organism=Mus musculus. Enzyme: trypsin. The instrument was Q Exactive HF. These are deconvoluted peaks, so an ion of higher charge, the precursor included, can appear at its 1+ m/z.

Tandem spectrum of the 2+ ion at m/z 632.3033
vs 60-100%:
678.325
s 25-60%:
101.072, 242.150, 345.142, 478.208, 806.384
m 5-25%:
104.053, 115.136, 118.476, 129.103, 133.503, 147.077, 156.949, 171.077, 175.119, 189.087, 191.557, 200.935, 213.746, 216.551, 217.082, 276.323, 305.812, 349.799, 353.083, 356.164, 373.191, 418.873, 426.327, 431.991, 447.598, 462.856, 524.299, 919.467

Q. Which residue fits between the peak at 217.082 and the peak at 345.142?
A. The residue mass of glutamine (Q) is 128.059, which matches the gap of 128.060.

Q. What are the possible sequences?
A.
- SEQLQSLGMDR [almost certain]

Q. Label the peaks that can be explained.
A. 175.119 = y1 +R; 478.208 = y4 +GMD; 678.325 = y6 +SL; 806.384 = y7 +Q; 919.467 = y8 +L; 217.082 = b2 +SE; 345.142 = b3 +Q; 189.087 = a2; 242.150 = int. QL; 101.072 = Imm-Q; 104.053 = Imm-M

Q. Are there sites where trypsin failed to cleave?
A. The peptide contains none.

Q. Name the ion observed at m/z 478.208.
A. The ion y4 accounts for m/z 478.208: the last 4 residues (GMDR), charge 1+.